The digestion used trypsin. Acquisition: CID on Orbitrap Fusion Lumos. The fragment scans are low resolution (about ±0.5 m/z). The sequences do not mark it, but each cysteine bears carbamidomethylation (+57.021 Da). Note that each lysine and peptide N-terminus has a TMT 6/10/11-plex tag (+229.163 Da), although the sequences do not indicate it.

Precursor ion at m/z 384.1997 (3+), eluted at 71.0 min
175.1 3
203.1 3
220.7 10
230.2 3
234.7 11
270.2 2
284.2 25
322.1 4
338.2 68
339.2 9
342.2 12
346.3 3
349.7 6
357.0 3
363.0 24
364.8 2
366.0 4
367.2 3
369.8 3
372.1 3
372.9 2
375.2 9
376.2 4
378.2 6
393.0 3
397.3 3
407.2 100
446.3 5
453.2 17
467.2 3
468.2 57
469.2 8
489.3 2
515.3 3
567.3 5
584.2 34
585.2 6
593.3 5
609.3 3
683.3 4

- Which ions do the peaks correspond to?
  b5++	407.2
y2+	338.2
b2+	468.2
y4+	584.2
b3++ or y4-NH3++	284.2
y3+	453.2
y5++	342.2
b2++	234.7
b2+ isotope	469.2
y4+ isotope	585.2
b4++	349.7
b3+	567.3
y5+	683.3
y1+	175.1

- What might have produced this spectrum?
  THVMDYR
Estimated confidence: 0.98

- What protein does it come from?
  Proteasome activator complex subunit 2 (Psme2, Q63798), residues 181 to 187; the same sequence is also encoded elsewhere (other genes: 1).

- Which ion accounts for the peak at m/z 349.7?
  The peak at m/z 349.7 comes from b4++, that is, the first 4 residues (THVM), charge 2+.